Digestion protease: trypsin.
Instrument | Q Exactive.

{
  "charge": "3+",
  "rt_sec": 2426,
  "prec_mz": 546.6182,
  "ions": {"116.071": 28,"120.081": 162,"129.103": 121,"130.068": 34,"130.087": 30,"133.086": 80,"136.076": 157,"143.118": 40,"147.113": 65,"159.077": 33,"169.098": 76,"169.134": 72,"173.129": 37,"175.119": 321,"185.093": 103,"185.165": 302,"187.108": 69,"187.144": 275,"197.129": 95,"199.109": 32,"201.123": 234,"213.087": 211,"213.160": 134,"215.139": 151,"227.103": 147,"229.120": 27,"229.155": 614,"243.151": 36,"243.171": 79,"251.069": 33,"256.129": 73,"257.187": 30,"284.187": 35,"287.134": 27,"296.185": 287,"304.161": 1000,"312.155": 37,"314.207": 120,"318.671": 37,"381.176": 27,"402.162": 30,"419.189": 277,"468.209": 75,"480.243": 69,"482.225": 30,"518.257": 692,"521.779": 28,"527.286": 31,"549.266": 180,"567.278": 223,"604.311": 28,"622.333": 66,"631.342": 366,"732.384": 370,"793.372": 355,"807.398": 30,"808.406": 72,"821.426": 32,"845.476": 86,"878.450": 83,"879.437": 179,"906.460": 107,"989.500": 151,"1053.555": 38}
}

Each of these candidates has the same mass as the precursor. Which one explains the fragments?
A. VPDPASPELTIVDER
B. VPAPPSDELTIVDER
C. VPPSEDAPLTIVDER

Candidate A, VPDPASPELTIVDER.

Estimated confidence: near certain
Ion assignments: 159.077 internal-AS, 169.098 internal-PA, 169.134 a2, 175.119 y1, 185.093 internal-SP, 185.165 internal-IV-CO, 187.144 internal-LT-CO, 197.129 b2, 199.109 internal-PE-CO, 213.087 internal-PD, 213.160 internal-IV, 215.139 internal-LT, 227.103 internal-PE, 256.129 internal-PAS, 287.134 y2-NH3, 304.161 y2, 312.155 b3, 314.207 internal-TIV, 381.176 internal-PDPA, 402.162 y3-NH3, 419.189 y3, 468.209 internal-PDPAS, 480.243 b5, 482.225 internal-PASPE, 518.257 y4, 527.286 y9-H2O^2, 549.266 b6-H2O, 567.278 b6, 631.342 y5, 732.384 y6, 793.372 b8, 845.476 y7, 906.460 b9, 989.500 b10-H2O, 1053.555 y9-H2O